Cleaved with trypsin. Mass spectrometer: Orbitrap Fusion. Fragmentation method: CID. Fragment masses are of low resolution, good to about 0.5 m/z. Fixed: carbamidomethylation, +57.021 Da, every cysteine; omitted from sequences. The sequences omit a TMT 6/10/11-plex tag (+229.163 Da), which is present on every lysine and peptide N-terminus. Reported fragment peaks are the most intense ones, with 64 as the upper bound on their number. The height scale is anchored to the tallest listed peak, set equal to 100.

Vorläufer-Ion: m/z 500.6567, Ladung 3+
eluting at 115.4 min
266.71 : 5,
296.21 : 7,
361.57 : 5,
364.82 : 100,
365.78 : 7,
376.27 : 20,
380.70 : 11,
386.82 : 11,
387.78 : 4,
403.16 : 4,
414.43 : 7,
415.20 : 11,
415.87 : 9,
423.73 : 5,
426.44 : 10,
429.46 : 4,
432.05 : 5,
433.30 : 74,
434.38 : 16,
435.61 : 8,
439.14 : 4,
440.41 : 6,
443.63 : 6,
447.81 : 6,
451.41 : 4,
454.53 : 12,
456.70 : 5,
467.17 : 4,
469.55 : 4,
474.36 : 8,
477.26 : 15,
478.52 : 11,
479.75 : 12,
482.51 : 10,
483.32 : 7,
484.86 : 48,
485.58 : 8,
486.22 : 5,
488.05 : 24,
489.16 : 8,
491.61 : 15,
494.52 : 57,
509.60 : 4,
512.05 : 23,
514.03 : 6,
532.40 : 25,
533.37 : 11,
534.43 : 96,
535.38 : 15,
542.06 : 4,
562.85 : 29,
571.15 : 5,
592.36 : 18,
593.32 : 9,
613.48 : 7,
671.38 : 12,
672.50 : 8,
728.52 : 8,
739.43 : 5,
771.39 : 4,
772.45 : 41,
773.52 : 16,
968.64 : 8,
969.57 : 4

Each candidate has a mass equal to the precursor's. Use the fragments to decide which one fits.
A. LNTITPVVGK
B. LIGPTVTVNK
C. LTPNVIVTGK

LNTITPVVGK, candidate A.

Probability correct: 99%
Matched peaks:
266.71 → y3++
364.82 → y5++
376.27 → y1
386.82 → b5++
415.20 → y6++ or y2-H2O
426.44 → b6-H2O++
433.30 → y2
434.38 → y2 isotope
484.86 → b7++
494.52 → prec-H2O+++
532.40 → y3
533.37 → y3 isotope
534.43 → b8++
562.85 → b9++
613.48 → y4-H2O
671.38 → b4
728.52 → y5
772.45 → b5
773.52 → b5 isotope
968.64 → b7
969.57 → b7 isotope